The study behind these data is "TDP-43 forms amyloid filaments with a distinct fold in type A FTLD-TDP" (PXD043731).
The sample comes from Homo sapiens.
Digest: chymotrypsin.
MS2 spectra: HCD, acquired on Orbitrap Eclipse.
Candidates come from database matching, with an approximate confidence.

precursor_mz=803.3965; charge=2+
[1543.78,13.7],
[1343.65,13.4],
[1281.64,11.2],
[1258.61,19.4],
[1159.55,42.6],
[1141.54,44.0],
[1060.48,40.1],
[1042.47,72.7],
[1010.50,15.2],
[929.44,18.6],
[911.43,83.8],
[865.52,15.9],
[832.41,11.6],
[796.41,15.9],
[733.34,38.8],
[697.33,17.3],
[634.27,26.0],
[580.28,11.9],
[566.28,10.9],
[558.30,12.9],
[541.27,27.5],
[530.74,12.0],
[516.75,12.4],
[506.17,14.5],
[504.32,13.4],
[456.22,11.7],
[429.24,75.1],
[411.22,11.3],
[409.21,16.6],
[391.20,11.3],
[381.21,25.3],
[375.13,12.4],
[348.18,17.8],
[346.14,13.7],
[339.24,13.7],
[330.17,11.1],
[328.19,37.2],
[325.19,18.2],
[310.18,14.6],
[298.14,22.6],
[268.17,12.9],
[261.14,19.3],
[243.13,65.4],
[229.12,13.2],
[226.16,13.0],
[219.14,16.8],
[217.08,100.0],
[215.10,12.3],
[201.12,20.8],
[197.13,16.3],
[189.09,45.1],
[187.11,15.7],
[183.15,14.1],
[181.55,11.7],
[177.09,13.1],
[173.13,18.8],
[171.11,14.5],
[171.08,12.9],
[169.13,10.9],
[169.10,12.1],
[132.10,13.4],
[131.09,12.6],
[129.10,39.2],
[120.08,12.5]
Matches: {"EPSIKC(+57.02)VDMVVSEL": "90%"}
Mods: carbamidomethylation on C6; Elemental formula: C68H116N16O24S2; Matched intensity: 60%; Cleavages seen: 6 of 13; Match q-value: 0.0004; From protein: Isoform 2 of Dynamin-1 (DNM1, Q05193-2); Position in protein: 422-435; Specificity: one end was not made by the enzyme
Fragment assignments: 132.10: y1, 169.10: internal VS-H2O, 173.13: internal SI-CO, 187.11: internal VS, 189.09: internal SE-CO, 201.12: internal SI, 215.10: internal VD, 217.08: internal SE, 243.13: y2-H2O, 261.14: y2, 330.17: y3-H2O, 346.14: internal VDM, 348.18: y3, 375.13: internal C(+57.02)VD, 409.21: b4-H2O, 429.24: y4-H2O, 456.22: b8-H2O++, 506.17: internal C(+57.02)VDM, 530.74: b9++, 580.28: b10++, 697.33: b6-H2O, 796.41: b7-H2O, 911.43: b8-H2O, 929.44: b8, 1042.47: b9-H2O, 1060.48: b9, 1141.54: b10-H2O, 1159.55: b10, 1258.61: b11